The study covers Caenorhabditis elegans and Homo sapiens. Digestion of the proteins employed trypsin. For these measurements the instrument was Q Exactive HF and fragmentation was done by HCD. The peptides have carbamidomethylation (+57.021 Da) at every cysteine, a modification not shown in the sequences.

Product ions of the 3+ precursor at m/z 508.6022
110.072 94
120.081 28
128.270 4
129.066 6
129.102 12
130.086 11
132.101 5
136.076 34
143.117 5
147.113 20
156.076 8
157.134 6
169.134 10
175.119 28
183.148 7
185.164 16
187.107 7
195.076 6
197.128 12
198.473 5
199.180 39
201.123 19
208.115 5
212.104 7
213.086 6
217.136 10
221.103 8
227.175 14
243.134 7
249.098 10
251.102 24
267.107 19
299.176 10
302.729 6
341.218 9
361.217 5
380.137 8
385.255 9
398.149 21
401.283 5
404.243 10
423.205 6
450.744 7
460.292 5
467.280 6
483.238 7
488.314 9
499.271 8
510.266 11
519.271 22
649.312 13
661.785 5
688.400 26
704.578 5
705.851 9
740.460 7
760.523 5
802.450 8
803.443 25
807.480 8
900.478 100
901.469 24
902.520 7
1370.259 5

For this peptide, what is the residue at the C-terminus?
Arginine [R].

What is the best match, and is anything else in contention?
ILMEHPDAESLIR, 0.99

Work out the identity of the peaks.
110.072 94 immonium H
120.081 28 unassigned
128.270 4 unassigned
129.066 6 unassigned
129.102 12 unassigned
130.086 11 unassigned
132.101 5 unassigned
136.076 34 unassigned
143.117 5 unassigned
147.113 20 unassigned
156.076 8 unassigned
157.134 6 unassigned
169.134 10 unassigned
175.119 28 y1
183.148 7 unassigned
185.164 16 unassigned
187.107 7 unassigned
195.076 6 unassigned
197.128 12 unassigned
198.473 5 unassigned
199.180 39 a2
201.123 19 internal SL
208.115 5 unassigned
212.104 7 unassigned
213.086 6 internal PD
217.136 10 unassigned
221.103 8 unassigned
227.175 14 b2
243.134 7 unassigned
249.098 10 internal EH-H2O
251.102 24 unassigned
267.107 19 internal EH
299.176 10 unassigned
302.729 6 unassigned
341.218 9 unassigned
361.217 5 unassigned
380.137 8 internal MEH-H2O
385.255 9 unassigned
398.149 21 internal MEH
401.283 5 y3
404.243 10 unassigned
423.205 6 unassigned
450.744 7 y8(2+)
460.292 5 unassigned
467.280 6 unassigned
483.238 7 unassigned
488.314 9 y4
499.271 8 unassigned
510.266 11 y9-H2O(2+)
519.271 22 y9(2+)
649.312 13 y11(2+)
661.785 5 unassigned
688.400 26 y6
704.578 5 unassigned
705.851 9 y12(2+)
740.460 7 unassigned
760.523 5 unassigned
802.450 8 unassigned
803.443 25 unassigned
807.480 8 unassigned
900.478 100 y8
901.469 24 unassigned
902.520 7 unassigned
1370.259 5 unassigned

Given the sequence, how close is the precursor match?
Calculated m/z: 508.6011; error: +2.2 ppm.

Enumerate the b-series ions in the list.
b2.